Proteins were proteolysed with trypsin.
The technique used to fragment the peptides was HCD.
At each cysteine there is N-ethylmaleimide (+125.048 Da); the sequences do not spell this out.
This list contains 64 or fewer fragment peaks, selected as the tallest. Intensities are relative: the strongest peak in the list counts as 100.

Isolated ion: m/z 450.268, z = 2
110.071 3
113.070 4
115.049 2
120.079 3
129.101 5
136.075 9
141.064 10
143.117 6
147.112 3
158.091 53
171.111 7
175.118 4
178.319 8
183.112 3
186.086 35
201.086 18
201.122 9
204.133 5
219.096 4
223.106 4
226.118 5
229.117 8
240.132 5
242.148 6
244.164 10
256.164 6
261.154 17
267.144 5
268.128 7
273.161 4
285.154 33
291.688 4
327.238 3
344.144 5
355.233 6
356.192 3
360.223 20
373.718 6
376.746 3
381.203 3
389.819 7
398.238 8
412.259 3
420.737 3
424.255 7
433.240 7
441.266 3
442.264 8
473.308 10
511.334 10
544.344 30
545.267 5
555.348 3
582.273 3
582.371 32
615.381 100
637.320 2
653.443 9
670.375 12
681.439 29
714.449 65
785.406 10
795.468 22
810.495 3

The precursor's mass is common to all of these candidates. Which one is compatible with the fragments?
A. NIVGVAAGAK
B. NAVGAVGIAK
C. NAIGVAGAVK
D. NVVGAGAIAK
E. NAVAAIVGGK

NAVAAIVGGK (E).

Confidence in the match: secure, 99%
Peak identities:
y7 615.381
y8 714.449
a2 158.091
b2 186.086
b3 285.154
y6 544.344
y4 360.223
y3 261.154
y5 473.308
int AV 171.111
b3-NH3 268.128
int VAAI 355.233
int AV-CO 143.117
int AVA 242.148
int AAI 256.164
y1-H2O 129.101
b3-H2O 267.144
y2 204.133
y1 147.112
b4 356.192
parent-H2O 2+ 441.266
int GG 115.049